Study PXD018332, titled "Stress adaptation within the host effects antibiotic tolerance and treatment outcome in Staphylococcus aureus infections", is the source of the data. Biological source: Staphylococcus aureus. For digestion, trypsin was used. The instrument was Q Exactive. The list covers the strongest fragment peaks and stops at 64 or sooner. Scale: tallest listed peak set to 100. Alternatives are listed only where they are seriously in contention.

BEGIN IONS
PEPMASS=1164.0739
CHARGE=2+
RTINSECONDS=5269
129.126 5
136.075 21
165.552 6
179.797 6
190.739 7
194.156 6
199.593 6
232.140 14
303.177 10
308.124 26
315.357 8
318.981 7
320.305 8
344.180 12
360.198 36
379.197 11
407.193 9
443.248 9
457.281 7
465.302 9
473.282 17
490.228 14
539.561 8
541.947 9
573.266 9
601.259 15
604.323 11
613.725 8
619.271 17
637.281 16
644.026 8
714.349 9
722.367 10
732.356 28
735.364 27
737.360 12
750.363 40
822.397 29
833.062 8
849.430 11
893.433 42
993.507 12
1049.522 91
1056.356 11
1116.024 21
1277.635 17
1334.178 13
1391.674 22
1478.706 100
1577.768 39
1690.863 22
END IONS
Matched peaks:
mz,ion
232.140,y2
303.177,y3
360.198,y4
473.282,y5
604.323,y6
735.364,y7
822.397,y8
893.433,y9
1049.522,y11
1277.635,y13
1391.674,y14
1478.706,y15
1577.768,y16
1690.863,y17
308.124,b3
407.193,b4
637.281,b6
750.363,b7
849.430,b8
490.228,b5-H2O
619.271,b6-H2O
732.356,b7-H2O
379.197,a4
722.367,a7
344.180,TEL internal
443.248,VTEL internal
136.075,immonium Y
Candidate sequences:
1. SGYVTELVSNDIGVASMMLGAGR	99%
Modified residues: none | Monoisotopic mass: 2326.1297 Da | Precursor mass error: +1.5 ppm | Explained intensity: 76% | Bonds covered: 16 of 22 | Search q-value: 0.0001 | Taxon: Staphylococcus aureus | Observed mass: 2326.133 Da | Order taken from the database: S1-Y3, T5-E6, D11-I12, G13-V14, G22-R23